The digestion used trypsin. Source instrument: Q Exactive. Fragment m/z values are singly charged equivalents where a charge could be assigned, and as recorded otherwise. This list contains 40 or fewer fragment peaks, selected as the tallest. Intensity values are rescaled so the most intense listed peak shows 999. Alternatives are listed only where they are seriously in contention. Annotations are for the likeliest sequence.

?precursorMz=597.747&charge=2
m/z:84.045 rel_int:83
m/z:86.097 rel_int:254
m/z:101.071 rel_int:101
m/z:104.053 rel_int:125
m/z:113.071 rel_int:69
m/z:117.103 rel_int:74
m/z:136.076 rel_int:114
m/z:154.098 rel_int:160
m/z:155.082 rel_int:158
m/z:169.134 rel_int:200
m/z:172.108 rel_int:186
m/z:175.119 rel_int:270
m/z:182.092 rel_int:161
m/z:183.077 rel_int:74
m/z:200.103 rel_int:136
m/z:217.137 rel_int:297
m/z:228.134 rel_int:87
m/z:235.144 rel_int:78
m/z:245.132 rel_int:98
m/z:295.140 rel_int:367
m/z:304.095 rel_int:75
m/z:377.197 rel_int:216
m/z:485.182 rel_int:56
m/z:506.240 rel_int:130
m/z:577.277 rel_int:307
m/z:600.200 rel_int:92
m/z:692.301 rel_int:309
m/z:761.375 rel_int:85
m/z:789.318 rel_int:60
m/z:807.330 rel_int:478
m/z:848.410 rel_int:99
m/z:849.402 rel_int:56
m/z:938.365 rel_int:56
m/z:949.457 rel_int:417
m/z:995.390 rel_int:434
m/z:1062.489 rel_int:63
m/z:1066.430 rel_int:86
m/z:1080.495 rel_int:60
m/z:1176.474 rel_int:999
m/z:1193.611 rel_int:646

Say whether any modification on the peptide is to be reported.
No modifications to list.

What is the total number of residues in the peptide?
11 residues long.

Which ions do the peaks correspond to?
ion	m/z
y1	175.119
y3	377.197
y4	506.240
y5	577.277
y6	692.301
y7	807.330
y8	938.365
y9	995.390
y10	1066.430
b2	200.103
y7-18	789.318
b2-18	182.092
b2-17	183.077
b5-18	485.182
a1	101.071
a2	172.108
internal GMD	304.095
imm. E-18	84.045
imm. M	104.053

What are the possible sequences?
1. QAGMDDAEAMR: 0.99